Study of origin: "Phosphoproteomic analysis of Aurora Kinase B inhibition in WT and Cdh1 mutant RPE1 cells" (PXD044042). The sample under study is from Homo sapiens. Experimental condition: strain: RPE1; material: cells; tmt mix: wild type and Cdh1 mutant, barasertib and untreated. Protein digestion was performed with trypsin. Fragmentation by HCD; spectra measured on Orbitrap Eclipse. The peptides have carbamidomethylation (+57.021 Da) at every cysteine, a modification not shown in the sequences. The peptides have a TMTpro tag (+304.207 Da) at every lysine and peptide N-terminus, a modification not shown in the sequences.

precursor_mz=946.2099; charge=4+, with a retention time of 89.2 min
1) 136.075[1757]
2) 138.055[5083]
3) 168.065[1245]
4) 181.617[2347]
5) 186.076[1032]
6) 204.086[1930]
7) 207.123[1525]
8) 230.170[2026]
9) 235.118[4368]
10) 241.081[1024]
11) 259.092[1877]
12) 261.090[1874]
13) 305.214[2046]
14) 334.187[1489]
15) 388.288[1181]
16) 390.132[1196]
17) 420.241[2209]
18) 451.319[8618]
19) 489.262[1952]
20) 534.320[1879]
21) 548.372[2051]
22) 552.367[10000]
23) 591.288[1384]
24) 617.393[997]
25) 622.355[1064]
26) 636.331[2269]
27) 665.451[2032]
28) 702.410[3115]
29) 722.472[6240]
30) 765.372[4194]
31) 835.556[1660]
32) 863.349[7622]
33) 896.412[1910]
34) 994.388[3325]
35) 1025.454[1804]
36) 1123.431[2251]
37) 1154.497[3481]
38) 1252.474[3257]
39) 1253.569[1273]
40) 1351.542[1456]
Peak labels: 451.319 y1 +K, 552.367 y2 +T, 665.451 y3 +L, 722.472 y4 +G, 835.556 y5 +L, 420.241 b1 +D, 863.349 b4 +S[Phospho]FE, 994.388 b5 +M, 1123.431 b6 +E, 1252.474 b7 +E, 1351.542 b8 +V, 489.262 b2-H3PO4, 636.331 b3-H3PO4, 765.372 b4-H3PO4, 896.412 b5-H3PO4, 1025.454 b6-H3PO4, 1154.497 b7-H3PO4, 1253.569 b8-H3PO4, 207.123 internal PH-CO, 235.118 internal PH, 241.081 internal EE-H2O, 259.092 internal EE, 261.090 internal EM, 334.187 internal PHV, 390.132 internal EME, 136.075 imm(Y), 305.214 intact tag
Top candidate: DS[Phospho]FEMEEVQSTEGEAPHVPATYQLGLTK [90%]
Chemical formula: C150[13C]14H256N35[15N]4O58PS
Calculated mass: 3780.8091 Da
Error: +0.4 ppm
Bond coverage: 11 of 27
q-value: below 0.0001
Protein match: Protein ITPRID2 (ITPRID2, P28290)
Protein's organism: Homo sapiens
Neutral mass: 3780.810 Da